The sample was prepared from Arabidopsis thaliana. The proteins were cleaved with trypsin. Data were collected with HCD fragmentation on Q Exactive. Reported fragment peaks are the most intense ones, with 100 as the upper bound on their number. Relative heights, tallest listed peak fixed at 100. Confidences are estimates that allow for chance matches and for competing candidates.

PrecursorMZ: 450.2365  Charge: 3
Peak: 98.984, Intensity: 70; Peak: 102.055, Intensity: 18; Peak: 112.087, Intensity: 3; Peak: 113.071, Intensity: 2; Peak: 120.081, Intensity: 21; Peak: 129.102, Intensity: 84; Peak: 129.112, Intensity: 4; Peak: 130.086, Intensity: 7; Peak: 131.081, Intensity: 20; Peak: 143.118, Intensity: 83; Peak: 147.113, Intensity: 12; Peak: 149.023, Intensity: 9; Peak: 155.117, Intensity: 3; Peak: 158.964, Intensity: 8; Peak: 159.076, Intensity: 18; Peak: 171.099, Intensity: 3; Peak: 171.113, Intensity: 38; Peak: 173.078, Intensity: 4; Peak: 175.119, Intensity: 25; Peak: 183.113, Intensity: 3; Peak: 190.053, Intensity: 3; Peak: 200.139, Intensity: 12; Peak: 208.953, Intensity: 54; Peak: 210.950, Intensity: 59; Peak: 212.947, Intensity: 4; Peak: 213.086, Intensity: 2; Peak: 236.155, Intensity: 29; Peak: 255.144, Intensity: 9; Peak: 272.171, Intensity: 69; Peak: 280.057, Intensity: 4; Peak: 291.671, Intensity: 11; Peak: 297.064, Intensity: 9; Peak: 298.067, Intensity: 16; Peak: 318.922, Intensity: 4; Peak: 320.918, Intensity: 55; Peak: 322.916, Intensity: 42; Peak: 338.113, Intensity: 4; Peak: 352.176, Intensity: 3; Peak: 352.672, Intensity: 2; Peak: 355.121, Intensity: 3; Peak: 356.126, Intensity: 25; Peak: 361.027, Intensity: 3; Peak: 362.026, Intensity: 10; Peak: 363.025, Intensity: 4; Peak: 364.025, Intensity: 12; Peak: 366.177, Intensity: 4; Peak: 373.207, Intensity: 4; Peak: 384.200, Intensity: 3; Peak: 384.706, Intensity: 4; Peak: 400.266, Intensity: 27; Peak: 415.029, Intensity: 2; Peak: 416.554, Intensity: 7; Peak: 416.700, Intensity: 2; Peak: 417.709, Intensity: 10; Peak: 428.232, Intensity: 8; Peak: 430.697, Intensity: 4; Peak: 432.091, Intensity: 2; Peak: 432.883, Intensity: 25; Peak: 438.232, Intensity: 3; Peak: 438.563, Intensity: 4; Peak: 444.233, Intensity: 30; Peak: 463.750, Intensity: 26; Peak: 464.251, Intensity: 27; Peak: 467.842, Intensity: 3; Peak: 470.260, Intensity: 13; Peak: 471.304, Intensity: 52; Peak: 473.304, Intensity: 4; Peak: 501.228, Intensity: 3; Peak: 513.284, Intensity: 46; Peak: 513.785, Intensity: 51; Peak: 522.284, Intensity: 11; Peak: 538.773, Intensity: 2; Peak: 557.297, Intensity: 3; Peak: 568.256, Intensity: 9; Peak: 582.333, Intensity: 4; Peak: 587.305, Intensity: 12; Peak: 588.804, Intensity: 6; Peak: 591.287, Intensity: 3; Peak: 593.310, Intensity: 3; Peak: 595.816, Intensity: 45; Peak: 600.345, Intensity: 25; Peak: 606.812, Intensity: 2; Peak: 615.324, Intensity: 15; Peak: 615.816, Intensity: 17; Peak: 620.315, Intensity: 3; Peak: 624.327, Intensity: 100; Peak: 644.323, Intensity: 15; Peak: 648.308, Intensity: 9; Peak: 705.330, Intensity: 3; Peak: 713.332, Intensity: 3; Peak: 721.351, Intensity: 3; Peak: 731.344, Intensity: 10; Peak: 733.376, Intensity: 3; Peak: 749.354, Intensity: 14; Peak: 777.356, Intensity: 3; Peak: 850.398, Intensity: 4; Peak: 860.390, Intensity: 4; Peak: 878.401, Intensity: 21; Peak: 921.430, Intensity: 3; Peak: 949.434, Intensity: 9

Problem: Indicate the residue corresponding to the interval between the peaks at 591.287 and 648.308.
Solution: The gap comes to 57.021. The residue that fits is glycine (G), residue mass 57.021.

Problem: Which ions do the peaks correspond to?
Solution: [(175.12, "y1 +R"), (272.17, "y2 +P"), (400.27, "y3 +K"), (471.30, "y4 +A"), (236.16, "y4++"), (600.35, "y5 +E"), (444.23, "y8++ +EGT"), (522.28, "y9++ +R"), (595.82, "y10++ +F"), (624.33, "y11++ +G"), (416.55, "y11+++"), (159.08, "b2 +TG"), (591.29, "b5 +FRE"), (648.31, "b6 +G"), (749.35, "b7 +T"), (878.40, "b8 +E"), (949.43, "b9 +A"), (255.14, "y2-NH3"), (582.33, "y5-H2O"), (291.67, "y5-H2O++"), (587.31, "y10-NH3++"), (615.32, "y11-H2O++"), (615.82, "y11-NH3++"), (731.34, "b7-H2O"), (366.18, "b7-H2O++"), (860.39, "b8-H2O"), (430.70, "b8-H2O++"), (131.08, "a2"), (620.32, "a6"), (850.40, "a8"), (200.14, "internal-AK"), (102.06, "imm E"), (112.09, "imm R-NH3"), (120.08, "imm F"), (129.11, "imm R")]

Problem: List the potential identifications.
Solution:
- TGFREGTEAKPR: 99%